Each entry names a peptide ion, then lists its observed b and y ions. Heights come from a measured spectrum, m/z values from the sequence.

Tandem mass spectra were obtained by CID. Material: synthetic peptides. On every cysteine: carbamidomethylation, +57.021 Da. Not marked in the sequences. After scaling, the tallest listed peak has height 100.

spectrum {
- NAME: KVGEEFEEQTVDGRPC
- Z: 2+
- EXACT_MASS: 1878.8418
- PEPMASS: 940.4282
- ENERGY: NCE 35
peak_mz | RA | Ion
--- | --- | ---
276.101 | 7 | y2
285.192 | 1 | b3
414.235 | 3 | b4
432.202 | 2 | y3
489.224 | 100 | y4
531.238 | 1 | y9^2
543.277 | 7 | b5
589.272 | 1 | b10^2
604.251 | 36 | y5
669.293 | 1 | y11^2
690.346 | 6 | b6
696.320 | 1 | b12^2
703.319 | 16 | y6
724.831 | 1 | b13^2
798.336 | 1 | y13^2
802.881 | 39 | b14^2
804.367 | 37 | y7
819.388 | 17 | b7
851.408 | 8 | b15^2
876.381 | 6 | y15^2
932.425 | 3 | y8
948.431 | 8 | b8
1061.468 | 37 | y9
1076.490 | 14 | b9
1177.537 | 8 | b10
1190.511 | 28 | y10
1276.606 | 21 | b11
1337.579 | 34 | y11
1391.633 | 84 | b12
1448.654 | 6 | b13
1466.622 | 17 | y12
1595.664 | 2 | y13
1604.755 | 13 | b14
1652.686 | 22 | y14
1751.754 | 6 | y15
}

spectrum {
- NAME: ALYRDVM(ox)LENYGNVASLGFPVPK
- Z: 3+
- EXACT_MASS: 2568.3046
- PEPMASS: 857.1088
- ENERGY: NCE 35
peak_mz | RA | Ion
--- | --- | ---
244.166 | 5 | y2
252.650 | 1 | b4^2
294.181 | 1 | y5^2
310.164 | 1 | b5^2
343.234 | 1 | y3
348.192 | 1 | b3
379.234 | 1 | y7^2
433.215 | 1 | b7^2
440.287 | 14 | y4
458.269 | 1 | y9^2
504.293 | 1 | b4
507.803 | 1 | y10^2
554.279 | 3 | b9^2
587.355 | 23 | y5
593.335 | 1 | y12^2
611.300 | 3 | b10^2
619.320 | 1 | b5
644.377 | 38 | y6
692.832 | 9 | b11^2
718.388 | 3 | b6
721.343 | 3 | b12^2
731.888 | 4 | y14^2
757.461 | 10 | y7
778.364 | 7 | b13^2
796.409 | 2 | y15^2
827.898 | 41 | b14^2
844.493 | 19 | y8
863.417 | 2 | b15^2
865.424 | 1 | b7
906.933 | 6 | b16^2
915.530 | 35 | y9
926.469 | 2 | y17^2
963.475 | 27 | b17^2
978.508 | 4 | b8
991.986 | 44 | b18^2
1014.598 | 7 | y10
1033.517 | 1 | y19^2
1065.520 | 44 | b19^2
1107.550 | 5 | b9
1111.567 | 4 | y20^2
1114.046 | 5 | b20^2
1128.641 | 3 | y11
1163.580 | 100 | b21^2
1185.663 | 8 | y12
1212.107 | 3 | b22^2
1221.593 | 3 | b10
1249.641 | 1 | y22^2
1348.726 | 2 | y13
1384.657 | 2 | b11
1441.678 | 1 | b12
1462.769 | 2 | y14
1555.721 | 1 | b13
1591.812 | 1 | y15
1654.789 | 1 | b14
1725.827 | 1 | b15
1851.931 | 1 | y17
1925.943 | 1 | b17
}

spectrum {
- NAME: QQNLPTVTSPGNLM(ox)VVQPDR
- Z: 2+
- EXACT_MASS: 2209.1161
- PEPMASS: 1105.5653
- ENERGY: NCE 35
peak_mz | RA | Ion
--- | --- | ---
387.199 | 35 | y3
484.251 | 18 | b4
515.257 | 38 | y4
581.304 | 5 | b5
614.326 | 27 | y5
621.319 | 4 | y11^2
682.352 | 4 | b6
713.394 | 21 | y6
715.359 | 3 | y13^2
781.420 | 16 | b7
815.417 | 2 | y15^2
860.429 | 19 | y7
863.943 | 29 | y16^2
882.468 | 13 | b8
920.485 | 9 | y17^2
969.500 | 14 | b9
973.514 | 16 | y8
1041.536 | 17 | y19^2
1066.553 | 1 | b10
1087.556 | 32 | y9
1144.578 | 6 | y10
1237.617 | 2 | b12
1241.631 | 100 | y11
1328.663 | 74 | y12
1350.701 | 1 | b13
1429.710 | 85 | y13
1497.737 | 9 | b14
1528.779 | 22 | y14
1596.805 | 8 | b15
1629.827 | 3 | y15
1695.873 | 19 | b16
1726.879 | 65 | y16
1823.932 | 19 | b17
1839.963 | 5 | y17
1920.985 | 2 | b18
1954.006 | 8 | y18
}

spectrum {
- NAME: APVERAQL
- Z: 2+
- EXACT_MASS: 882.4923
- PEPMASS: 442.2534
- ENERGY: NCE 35
peak_mz | RA | Ion
--- | --- | ---
132.102 | 1 | y1
169.097 | 10 | b2
244.153 | 1 | y4^2
260.160 | 1 | y2
268.166 | 4 | b3
277.158 | 1 | b5^2
312.677 | 1 | b6^2
331.198 | 1 | y3
358.208 | 10 | y6^2
376.706 | 34 | b7^2
397.208 | 5 | b4
406.735 | 100 | y7^2
487.299 | 6 | y4
553.309 | 4 | b5
616.341 | 21 | y5
624.346 | 5 | b6
715.410 | 32 | y6
752.405 | 7 | b7
812.462 | 2 | y7
}

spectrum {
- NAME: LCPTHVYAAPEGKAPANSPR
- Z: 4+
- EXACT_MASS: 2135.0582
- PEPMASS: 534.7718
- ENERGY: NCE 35
peak_mz | RA | Ion
--- | --- | ---
175.119 | 1 | y1
180.106 | 1 | y3^2
237.127 | 1 | y4^2
272.172 | 1 | y2
272.646 | 1 | y5^2
274.122 | 6 | b2
280.828 | 1 | y8^3
305.144 | 1 | b5^2
321.172 | 1 | y6^2
354.679 | 1 | b6^2
356.690 | 1 | y7^2
359.204 | 1 | y3
371.175 | 1 | b3
398.879 | 1 | y12^3
420.738 | 1 | y8^2
422.558 | 1 | y13^3
436.210 | 1 | b7^2
449.249 | 5 | y9^2
471.729 | 1 | b8^2
472.222 | 1 | b4
473.247 | 1 | y4
475.571 | 1 | b13^3
476.913 | 1 | y14^3
499.250 | 1 | b14^3
507.247 | 2 | b9^2
509.935 | 1 | y15^3
513.770 | 1 | y10^2
531.601 | 1 | b15^3
544.284 | 1 | y5
555.774 | 4 | b10^2
562.296 | 7 | y11^2
589.304 | 1 | y17^3
597.815 | 1 | y12^2
609.281 | 1 | b5
622.305 | 100 | b18^3
633.333 | 2 | y13^2
641.337 | 3 | y6
648.806 | 1 | b12^2
654.656 | 1 | b19^3
708.350 | 1 | b6
712.374 | 1 | y7
714.865 | 6 | y14^2
748.372 | 1 | b14^2
764.399 | 2 | y15^2
796.898 | 1 | b15^2
832.929 | 1 | y16^2
840.469 | 1 | y8
871.413 | 1 | b7
883.453 | 1 | y17^2
889.438 | 1 | b17^2
897.490 | 1 | y9
942.450 | 1 | b8
981.481 | 1 | b19^2
1013.487 | 2 | b9
1026.533 | 1 | y10
1110.540 | 1 | b10
1123.585 | 1 | y11
1194.623 | 1 | y12
1239.583 | 1 | b11
1296.604 | 1 | b12
}

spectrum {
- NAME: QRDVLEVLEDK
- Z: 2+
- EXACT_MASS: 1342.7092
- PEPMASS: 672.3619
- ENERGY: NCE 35
peak_mz | RA | Ion
--- | --- | ---
262.140 | 48 | y2
285.167 | 15 | b2
302.171 | 14 | y5^2
306.677 | 2 | b5^2
371.198 | 15 | b6^2
391.182 | 21 | y3
400.194 | 18 | b3
423.234 | 2 | y7^2
472.769 | 8 | y8^2
477.274 | 5 | b8^2
499.262 | 20 | b4
504.266 | 46 | y4
530.282 | 17 | y9^2
599.309 | 34 | b10^2
603.335 | 57 | y5
608.333 | 33 | y10^2
612.346 | 25 | b5
732.377 | 9 | y6
741.389 | 75 | b6
840.457 | 68 | b7
845.461 | 6 | y7
944.530 | 8 | y8
953.541 | 60 | b8
1059.557 | 25 | y9
1082.584 | 100 | b9
1197.611 | 63 | b10
1215.658 | 19 | y10
}

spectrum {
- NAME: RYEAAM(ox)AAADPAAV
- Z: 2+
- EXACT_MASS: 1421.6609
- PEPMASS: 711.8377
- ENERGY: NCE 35
peak_mz | RA | Ion
--- | --- | ---
260.160 | 1 | y3
320.172 | 1 | b2
357.213 | 17 | y4
405.184 | 1 | b7^2
440.703 | 1 | b8^2
449.214 | 1 | b3
472.240 | 10 | y5
476.221 | 1 | b9^2
520.251 | 1 | b4
533.735 | 2 | b10^2
543.277 | 4 | y6
582.261 | 9 | b11^2
591.289 | 2 | b5
614.314 | 3 | y7
617.780 | 40 | b12^2
653.298 | 100 | b13^2
685.352 | 4 | y8
738.324 | 4 | b6
809.361 | 5 | b7
832.387 | 2 | y9
880.398 | 10 | b8
903.424 | 1 | y10
951.435 | 22 | b9
974.461 | 1 | y11
1066.462 | 40 | b10
1103.504 | 1 | y12
1163.515 | 1 | b11
1234.552 | 3 | b12
1266.567 | 1 | y13
1305.589 | 1 | b13
}

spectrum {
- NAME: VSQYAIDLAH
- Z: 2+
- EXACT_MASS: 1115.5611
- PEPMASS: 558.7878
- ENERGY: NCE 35
peak_mz | RA | Ion
--- | --- | ---
156.077 | 1 | y1
187.108 | 3 | b2
227.114 | 5 | y2
315.166 | 12 | b3
320.177 | 1 | y6^2
340.198 | 12 | y3
401.708 | 1 | y7^2
455.225 | 79 | y4
465.738 | 76 | y8^2
478.230 | 28 | b4
509.254 | 22 | y9^2
549.267 | 53 | b5
568.309 | 58 | y5
639.346 | 78 | y6
662.351 | 33 | b6
777.378 | 8 | b7
802.409 | 100 | y7
890.462 | 4 | b8
930.468 | 19 | y8
961.499 | 5 | b9
1017.500 | 11 | y9
}

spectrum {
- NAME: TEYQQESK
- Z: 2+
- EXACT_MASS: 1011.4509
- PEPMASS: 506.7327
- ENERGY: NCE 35
peak_mz | RA | Ion
--- | --- | ---
147.113 | 1 | y1
231.098 | 41 | b2
234.145 | 6 | y2
246.127 | 1 | y4^2
310.156 | 1 | y5^2
363.187 | 4 | y3
391.688 | 8 | y6^2
394.161 | 8 | b3
456.209 | 2 | y7^2
491.246 | 17 | y4
522.219 | 3 | b4
619.305 | 16 | y5
650.278 | 2 | b5
779.321 | 4 | b6
782.368 | 100 | y6
866.353 | 4 | b7
911.411 | 2 | y7
}